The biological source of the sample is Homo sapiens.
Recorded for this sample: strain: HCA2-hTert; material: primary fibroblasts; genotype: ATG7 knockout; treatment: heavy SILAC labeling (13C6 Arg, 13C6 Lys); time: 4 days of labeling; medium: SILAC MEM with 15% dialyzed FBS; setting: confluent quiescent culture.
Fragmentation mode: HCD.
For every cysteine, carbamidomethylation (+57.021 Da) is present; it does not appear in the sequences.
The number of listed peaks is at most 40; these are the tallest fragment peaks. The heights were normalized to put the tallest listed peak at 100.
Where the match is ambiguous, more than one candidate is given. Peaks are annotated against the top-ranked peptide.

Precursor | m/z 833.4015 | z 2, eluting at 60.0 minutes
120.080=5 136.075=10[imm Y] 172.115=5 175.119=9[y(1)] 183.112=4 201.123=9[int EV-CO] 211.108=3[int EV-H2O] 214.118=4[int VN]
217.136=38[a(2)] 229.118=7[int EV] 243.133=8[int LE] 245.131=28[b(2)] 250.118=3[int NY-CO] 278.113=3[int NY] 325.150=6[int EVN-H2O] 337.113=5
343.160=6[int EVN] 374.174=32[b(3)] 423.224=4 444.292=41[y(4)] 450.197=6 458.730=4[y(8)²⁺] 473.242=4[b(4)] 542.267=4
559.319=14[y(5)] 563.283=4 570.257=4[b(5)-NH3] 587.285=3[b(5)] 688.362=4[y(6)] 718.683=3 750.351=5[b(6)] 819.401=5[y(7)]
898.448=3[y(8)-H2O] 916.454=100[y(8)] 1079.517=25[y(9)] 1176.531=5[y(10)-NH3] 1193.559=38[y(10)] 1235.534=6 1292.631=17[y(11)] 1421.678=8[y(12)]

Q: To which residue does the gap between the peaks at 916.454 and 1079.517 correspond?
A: The peaks are 163.063 apart, matching tyrosine (Y) with residue mass 163.063.

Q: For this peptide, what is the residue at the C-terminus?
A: It is arginine (R).

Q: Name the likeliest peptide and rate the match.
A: MLEVNYPMEN[+0.9840]GIVR [99%]

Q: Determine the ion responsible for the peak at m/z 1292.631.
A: m/z 1292.631, ion y(11), the last 11 residues (VNYPMENGIVR), charge 1+.

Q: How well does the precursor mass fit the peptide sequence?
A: -1.1 ppm, based on a calculated m/z of 833.4024.